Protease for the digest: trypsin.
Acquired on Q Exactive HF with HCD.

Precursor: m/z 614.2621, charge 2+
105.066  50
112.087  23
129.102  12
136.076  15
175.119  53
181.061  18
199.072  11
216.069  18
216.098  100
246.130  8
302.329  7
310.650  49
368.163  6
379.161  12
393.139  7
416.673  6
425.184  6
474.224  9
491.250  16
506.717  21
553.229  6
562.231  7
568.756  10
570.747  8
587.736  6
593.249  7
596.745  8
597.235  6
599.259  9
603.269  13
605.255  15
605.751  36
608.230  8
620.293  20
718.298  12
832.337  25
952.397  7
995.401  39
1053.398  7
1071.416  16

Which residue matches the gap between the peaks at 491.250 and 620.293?
The peaks are 129.043 apart, matching glutamate (E) with residue mass 129.043.

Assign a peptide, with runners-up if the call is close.
SQYNDEC[Carbamidomethyl]RR
Confidence in the match: 0.99
Could also be: nothing close

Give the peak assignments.
y1 at 175.119, y3 at 491.250, y4 at 620.293, y4++ at 310.650, y5++ at 368.163, y6++ at 425.184, y7++ at 506.717, y8++ at 570.747, b2 at 216.098, b3 at 379.161, b5 at 608.230, b8 at 1053.398, y3-NH3 at 474.224, y4-NH3 at 603.269, y5-NH3 at 718.298, y6-NH3 at 832.337, y6-NH3++ at 416.673, y7-NH3 at 995.401, y8-NH3++ at 562.231, b2-NH3 at 199.072, parent-H2O++ at 605.255, parent-NH3++ at 605.751, internal-YND at 393.139, R-NH3 immonium at 112.087, Y immonium at 136.076

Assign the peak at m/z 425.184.
The ion at m/z 425.184 is y6++, corresponding to the last 6 residues (NDECRR), charge 2+.